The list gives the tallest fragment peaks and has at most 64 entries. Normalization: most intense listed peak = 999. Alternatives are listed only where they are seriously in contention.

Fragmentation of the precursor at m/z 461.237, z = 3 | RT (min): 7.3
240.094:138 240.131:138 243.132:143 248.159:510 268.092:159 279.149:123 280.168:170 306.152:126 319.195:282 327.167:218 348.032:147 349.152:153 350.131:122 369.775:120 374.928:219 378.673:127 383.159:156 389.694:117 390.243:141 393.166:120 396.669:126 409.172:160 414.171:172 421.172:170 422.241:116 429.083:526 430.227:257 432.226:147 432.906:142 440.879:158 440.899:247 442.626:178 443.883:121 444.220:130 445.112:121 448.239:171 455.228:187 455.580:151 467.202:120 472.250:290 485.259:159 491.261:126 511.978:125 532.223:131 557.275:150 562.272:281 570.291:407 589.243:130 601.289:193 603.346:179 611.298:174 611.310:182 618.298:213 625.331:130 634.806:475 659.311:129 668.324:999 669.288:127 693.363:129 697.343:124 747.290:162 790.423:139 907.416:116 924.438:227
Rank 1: IEKSQQGYEATK
Assignment confidence: 99%
PTMs: none; Monoisotopic mass: 1380.6885 Da; Explained intensity: 41%; From protein: Seed biotin-containing protein SBP65 (LOC101504303, A0A1S2XET4); Position in protein: 286-297; Species: Cicer arietinum; Termini: one end was not made by the enzyme; Residues the ladder does not order: K3-S4
Fragment matches:
m/z 243.132: b2
m/z 248.159: y2
m/z 306.152: y5(2+)
m/z 319.195: y3
m/z 350.131: int(GYE)
m/z 389.694: y7-18(2+)
m/z 421.172: int(GYEA)
m/z 430.227: y4-18
m/z 448.239: y4
m/z 455.228: parent-18(3+)
m/z 472.250: int(KSQQ)
m/z 570.291: y10(2+)
m/z 611.298: y5
m/z 618.298: b11(2+)
m/z 634.806: y11(2+)
m/z 668.324: y6
m/z 697.343: b6-17
m/z 907.416: y8-17
m/z 924.438: y8

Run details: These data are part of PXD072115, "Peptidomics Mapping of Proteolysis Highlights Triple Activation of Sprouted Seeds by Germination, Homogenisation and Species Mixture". Spectrometer: timsTOF Pro.